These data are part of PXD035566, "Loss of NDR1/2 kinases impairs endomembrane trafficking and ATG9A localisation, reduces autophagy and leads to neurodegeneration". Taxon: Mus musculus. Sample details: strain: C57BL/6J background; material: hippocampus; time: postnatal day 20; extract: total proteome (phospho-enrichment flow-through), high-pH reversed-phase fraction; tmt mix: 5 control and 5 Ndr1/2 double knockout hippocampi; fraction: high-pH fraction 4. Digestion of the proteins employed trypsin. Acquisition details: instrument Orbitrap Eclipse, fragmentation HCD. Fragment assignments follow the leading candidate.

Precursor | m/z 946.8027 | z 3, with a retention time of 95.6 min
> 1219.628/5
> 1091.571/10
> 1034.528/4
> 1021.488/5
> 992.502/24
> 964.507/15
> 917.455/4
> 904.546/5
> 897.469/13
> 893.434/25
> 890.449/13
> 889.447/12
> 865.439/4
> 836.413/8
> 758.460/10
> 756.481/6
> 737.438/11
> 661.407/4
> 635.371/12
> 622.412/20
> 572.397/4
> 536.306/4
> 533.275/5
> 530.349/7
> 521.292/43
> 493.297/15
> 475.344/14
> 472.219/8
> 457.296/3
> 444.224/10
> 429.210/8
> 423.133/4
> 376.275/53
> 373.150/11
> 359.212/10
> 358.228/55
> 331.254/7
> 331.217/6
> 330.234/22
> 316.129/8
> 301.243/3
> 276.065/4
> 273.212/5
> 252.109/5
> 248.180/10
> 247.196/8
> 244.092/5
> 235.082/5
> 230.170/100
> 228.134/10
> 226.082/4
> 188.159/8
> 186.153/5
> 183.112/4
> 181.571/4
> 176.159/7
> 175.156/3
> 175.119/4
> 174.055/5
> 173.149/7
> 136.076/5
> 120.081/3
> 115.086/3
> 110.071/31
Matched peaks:
ion	m/z
immonium H	110.071
immonium F	120.081
immonium Y	136.076
internal EN-H2O	226.082
internal VQ	228.134
whole tag	230.170
internal EN	244.092
internal NH	252.109
internal C[Carbamidomethyl]D	276.065
internal PW[Dioxidation]	316.129
a1	330.234
b1	358.228
internal PW[Dioxidation]G	373.150
y1	376.275
internal C[Carbamidomethyl]DF	423.133
internal PW[Dioxidation]GV	472.219
y2	475.344
a2	493.297
b2	521.292
y3	622.412
y4	737.438
b4	836.413
a5	865.439
b5	893.434
y5	897.469
a6	964.507
b6	992.502
y6	1034.528
b7	1091.571
b8	1219.628
Sequence: [TMT6plex]-QYPW[Dioxidation]GVVQVENENHC[Carbamidomethyl]DFVK[TMT6plex] (confidence 0.90)
Intensity explained: 71% | Cleavages seen: 13 of 18 | Precursor neutral mass: 2837.386 Da | Residues whose order the peaks leave open: P3-W4, V9-N13